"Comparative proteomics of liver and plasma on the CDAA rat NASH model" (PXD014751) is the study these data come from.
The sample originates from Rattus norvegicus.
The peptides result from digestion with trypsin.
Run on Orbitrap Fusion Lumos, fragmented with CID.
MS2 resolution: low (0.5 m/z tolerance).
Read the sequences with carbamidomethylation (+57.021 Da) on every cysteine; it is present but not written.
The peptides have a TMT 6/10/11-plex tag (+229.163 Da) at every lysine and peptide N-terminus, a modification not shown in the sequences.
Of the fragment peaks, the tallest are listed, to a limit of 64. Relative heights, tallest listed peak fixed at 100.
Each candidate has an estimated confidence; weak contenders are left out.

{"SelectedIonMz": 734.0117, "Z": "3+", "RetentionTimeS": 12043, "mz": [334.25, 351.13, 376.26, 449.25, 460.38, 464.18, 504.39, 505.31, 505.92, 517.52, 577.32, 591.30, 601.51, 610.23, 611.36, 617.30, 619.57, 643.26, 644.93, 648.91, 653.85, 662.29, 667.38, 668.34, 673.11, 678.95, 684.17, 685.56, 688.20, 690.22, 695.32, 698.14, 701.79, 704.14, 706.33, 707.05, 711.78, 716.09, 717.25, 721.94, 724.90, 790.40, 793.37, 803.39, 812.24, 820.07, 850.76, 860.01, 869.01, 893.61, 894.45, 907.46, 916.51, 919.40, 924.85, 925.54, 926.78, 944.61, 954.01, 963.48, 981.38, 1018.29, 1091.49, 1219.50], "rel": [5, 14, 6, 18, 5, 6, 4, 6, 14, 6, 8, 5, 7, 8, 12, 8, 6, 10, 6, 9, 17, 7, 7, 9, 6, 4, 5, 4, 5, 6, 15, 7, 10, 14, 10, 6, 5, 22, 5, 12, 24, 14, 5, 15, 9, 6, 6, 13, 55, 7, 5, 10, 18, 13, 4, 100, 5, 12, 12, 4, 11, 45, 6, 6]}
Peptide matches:
  MTEAQEDGQSTSELIGQF - 90%
Formula: C89[13C]4H147N22[15N]O36S
Precursor error: -3.3 ppm
Matched intensity: 58%
Cleavages seen: 14 of 17
Precursor neutral mass: 2199.013 Da
Specificity: one end was not made by the enzyme
Order not shown by the fragments: M1-E3, D7-G8
Explained peaks:
351.13 → y3
464.18 → y4
577.32 → y5
591.30 → b3
610.23 → b9^2
653.85 → b10^2
662.29 → b4
695.32 → b11-H2O^2
704.14 → b11^2
706.33 → y6
790.40 → b5
793.37 → y7
803.39 → b13-H2O^2
812.24 → b13^2
860.01 → b14-H2O^2
869.01 → b14^2
916.51 → b15-H2O^2
919.40 → b6
925.54 → b15^2
954.01 → b16^2
963.48 → y9-H2O
981.38 → y9
1018.29 → b17^2
1091.49 → b8
1219.50 → b9